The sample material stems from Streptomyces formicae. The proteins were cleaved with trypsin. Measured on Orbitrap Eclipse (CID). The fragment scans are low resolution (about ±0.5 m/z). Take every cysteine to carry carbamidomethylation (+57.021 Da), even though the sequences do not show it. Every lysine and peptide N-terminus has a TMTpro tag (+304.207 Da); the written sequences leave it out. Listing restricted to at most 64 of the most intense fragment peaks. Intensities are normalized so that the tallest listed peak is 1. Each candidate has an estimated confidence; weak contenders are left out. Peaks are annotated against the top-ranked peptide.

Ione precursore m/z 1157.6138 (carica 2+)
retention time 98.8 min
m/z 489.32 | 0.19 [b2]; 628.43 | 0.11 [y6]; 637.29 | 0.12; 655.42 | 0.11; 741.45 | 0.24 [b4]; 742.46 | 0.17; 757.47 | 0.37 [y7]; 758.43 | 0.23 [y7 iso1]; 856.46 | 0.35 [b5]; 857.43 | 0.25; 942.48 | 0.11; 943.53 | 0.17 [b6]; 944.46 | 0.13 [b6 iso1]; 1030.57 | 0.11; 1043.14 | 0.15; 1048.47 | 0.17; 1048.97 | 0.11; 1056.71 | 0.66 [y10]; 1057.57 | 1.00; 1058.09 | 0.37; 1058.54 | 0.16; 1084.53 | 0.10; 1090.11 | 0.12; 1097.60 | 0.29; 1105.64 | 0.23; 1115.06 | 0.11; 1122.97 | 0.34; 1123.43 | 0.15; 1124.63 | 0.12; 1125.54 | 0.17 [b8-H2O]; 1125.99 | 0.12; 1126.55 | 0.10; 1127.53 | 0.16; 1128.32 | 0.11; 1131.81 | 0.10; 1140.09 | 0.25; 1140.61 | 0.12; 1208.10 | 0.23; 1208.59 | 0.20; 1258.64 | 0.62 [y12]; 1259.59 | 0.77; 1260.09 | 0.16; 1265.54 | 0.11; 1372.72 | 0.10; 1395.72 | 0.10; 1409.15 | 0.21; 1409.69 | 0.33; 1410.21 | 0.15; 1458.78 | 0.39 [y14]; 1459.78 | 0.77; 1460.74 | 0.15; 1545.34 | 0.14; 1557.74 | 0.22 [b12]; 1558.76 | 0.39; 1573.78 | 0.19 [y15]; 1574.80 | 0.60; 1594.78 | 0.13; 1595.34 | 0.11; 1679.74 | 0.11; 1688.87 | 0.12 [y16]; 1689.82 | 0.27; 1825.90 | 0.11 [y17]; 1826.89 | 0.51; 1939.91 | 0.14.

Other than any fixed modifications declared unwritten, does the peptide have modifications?
None.

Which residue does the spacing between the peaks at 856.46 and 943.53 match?
The residue matching the gap of 87.07 is serine (S), residue mass 87.03.

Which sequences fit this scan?
1. AIHDDSISDALDEILVGAR, 99%

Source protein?
Rossmann fold nucleotide-binding protein (KY5_5805c, A0A291QHA3), residues 141 to 159.

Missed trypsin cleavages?
No.

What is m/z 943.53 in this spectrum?
That peak, m/z 943.53, is b6: the first 6 residues (AIHDDS), charge 1+.

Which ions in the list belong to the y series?
y6, y7, y10, y12, y14, y15, y16 and y17.